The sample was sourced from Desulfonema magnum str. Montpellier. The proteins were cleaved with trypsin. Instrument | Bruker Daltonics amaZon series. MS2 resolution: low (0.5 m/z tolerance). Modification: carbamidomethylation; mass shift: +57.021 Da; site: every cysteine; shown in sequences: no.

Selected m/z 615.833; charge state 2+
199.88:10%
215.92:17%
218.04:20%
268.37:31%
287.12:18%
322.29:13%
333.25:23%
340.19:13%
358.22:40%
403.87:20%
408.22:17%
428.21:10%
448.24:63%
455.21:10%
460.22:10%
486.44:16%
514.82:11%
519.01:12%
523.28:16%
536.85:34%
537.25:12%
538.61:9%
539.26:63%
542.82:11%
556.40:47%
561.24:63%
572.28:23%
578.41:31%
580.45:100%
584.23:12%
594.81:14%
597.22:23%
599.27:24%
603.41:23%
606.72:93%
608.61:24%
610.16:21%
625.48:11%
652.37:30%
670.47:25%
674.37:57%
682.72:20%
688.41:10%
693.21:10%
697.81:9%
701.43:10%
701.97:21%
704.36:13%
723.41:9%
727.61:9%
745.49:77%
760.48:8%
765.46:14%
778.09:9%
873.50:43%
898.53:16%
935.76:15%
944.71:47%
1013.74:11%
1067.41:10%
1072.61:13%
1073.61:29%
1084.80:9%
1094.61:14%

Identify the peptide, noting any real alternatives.
SAGAAQALIDDAK
Confidence: secure

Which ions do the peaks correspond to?
218.04	y2
287.12	b4
333.25	y3
340.19	b5-H2O
358.22	b5
448.24	y4
536.85	y11(2+)
539.26	b7-H2O
561.24	y5
606.72	p-H2O(2+)
652.37	b8-H2O
670.47	b8
674.37	y6
745.49	y7
765.46	b9-H2O
873.50	y8
898.53	b10
944.71	y9
1072.61	y11

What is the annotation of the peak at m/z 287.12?
At m/z 287.12: b4, corresponding to the first 4 residues (SAGA), charge 1+.